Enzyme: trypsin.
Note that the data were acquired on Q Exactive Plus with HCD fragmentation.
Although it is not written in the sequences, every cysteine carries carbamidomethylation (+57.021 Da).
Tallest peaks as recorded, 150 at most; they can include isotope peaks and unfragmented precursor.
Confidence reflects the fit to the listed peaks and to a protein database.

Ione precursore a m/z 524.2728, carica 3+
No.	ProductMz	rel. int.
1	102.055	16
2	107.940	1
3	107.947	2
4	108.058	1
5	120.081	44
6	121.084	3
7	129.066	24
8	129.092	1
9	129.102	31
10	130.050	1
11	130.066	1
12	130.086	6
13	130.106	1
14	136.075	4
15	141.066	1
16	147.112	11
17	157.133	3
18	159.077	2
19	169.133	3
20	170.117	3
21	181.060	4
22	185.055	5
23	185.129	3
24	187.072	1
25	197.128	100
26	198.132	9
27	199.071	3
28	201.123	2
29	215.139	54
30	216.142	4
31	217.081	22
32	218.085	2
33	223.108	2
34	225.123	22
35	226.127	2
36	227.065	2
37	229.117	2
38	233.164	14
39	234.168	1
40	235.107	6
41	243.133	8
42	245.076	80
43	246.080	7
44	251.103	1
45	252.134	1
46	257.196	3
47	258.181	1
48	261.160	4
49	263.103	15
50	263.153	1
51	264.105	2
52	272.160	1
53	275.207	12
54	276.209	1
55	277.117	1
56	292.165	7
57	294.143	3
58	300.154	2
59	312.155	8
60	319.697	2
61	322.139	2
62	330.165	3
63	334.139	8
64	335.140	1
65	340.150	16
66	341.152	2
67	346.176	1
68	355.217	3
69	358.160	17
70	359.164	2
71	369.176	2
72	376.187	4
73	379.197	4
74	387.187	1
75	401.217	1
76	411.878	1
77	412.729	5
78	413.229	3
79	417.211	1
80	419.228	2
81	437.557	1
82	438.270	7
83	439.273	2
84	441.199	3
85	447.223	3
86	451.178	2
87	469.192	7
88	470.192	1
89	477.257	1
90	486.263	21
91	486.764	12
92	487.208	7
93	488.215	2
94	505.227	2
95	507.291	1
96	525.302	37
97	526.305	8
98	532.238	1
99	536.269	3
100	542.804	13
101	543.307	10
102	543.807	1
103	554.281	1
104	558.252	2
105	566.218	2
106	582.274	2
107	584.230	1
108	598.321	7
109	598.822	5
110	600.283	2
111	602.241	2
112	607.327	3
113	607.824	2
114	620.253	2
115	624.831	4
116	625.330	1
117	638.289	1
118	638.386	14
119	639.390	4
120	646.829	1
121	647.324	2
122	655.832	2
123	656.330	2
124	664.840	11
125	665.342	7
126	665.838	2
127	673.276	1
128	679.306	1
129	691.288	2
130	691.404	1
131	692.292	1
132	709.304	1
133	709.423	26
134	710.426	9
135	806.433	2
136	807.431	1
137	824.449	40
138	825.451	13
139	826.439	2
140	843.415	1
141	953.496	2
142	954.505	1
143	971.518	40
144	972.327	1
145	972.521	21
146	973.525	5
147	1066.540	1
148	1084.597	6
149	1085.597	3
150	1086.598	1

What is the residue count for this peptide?
Residues: 13.

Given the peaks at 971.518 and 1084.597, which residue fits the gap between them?
The residue matching the gap of 113.079 is leucine or isoleucine (L/I), residue mass 113.084.

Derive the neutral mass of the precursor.
Computed: 1569.797 Da. Method: (m/z − 1.00728) × 3.

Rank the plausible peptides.
EIDEIFDAISYKK
Posterior probability: 99%

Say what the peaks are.
int(DE): 245.076
a2: 215.139
F immonium: 120.081
y7: 824.449
y8: 971.518
y1-H2O: 129.102
y6: 709.423
b2-H2O: 225.123
int(DE-CO): 217.081
y8²⁺: 486.263
y8 13C: 972.521
b3: 358.160
b3-H2O: 340.150
a1: 102.055
int(FD): 263.103
y5: 638.386
int(IF-CO): 233.164
y7 13C: 825.451
y9²⁺: 542.804
y2: 275.207
y8²⁺ 13C: 486.764
y11²⁺: 664.840
y1: 147.112
y9²⁺ 13C: 543.307
y6 13C: 710.426
int(FDA): 334.139
b2: 243.133
y3: 438.270
y10-H2O²⁺: 598.321
b4: 487.208
int(YK): 292.165
b4-H2O: 469.192
int(DE) 13C: 246.080
y11²⁺ 13C: 665.342
y1-NH3: 130.086
y9: 1084.597
int(FD-CO): 235.107
y10-H2O²⁺ 13C: 598.822
y7²⁺: 412.729
y8 13C2: 973.525
a2 13C: 216.142
y5 13C: 639.390
int(IFD): 376.187
int(SYK): 379.197
int(IF): 261.160
Y immonium: 136.075
y2-H2O: 257.196
y9 13C: 1085.597
int(IFDA): 447.223
int(AI-CO): 157.133
y6²⁺: 355.217
y10²⁺: 607.327
F immonium 13C: 121.084
a3: 330.165
y7²⁺ 13C: 413.229
int(AI): 185.129
y7-H2O: 806.433
b3-H2O 13C: 341.152
int(DE-H2O): 227.065
y10²⁺ 13C: 607.824
b3 13C: 359.164
int(ID): 229.117
int(DEIF): 505.227
int(DAI): 300.154
int(IS): 201.123
b5-H2O: 582.274
int(DA-CO): 159.077
y11-NH3²⁺: 656.330
b5: 600.283
b4 13C: 488.215
y11-H2O²⁺: 655.832
int(SY-CO): 223.108
int(DE-CO) 13C: 218.085
int(FD) 13C: 264.105
b2-H2O 13C: 226.127
y3 13C: 439.273
y5²⁺: 319.697
y11²⁺ 13C2: 665.838
int(AIS): 272.160
y4-H2O: 507.291
y4²⁺: 263.153
y8-H2O²⁺: 477.257
int(DA): 187.072
int(IF-CO) 13C: 234.168
y7-H2O 13C: 807.431
int(DAIS): 387.187
y9²⁺ 13C2: 543.807
y2 13C: 276.209
int(SY): 251.103
y9 13C2: 1086.598
y2-NH3: 258.181
int(FDA) 13C: 335.140
b4-H2O 13C: 470.192

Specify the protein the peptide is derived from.
Aminopeptidase (AXG93_1193s1200, A0A176WNE6), residues 426 to 438.

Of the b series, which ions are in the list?
b2, b3, b4 and b5.

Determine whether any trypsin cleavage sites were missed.
1, C-terminal to K12.

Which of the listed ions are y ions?
y1, y2, y3, y4, y5, y6, y7, y8, y9, y10 and y11.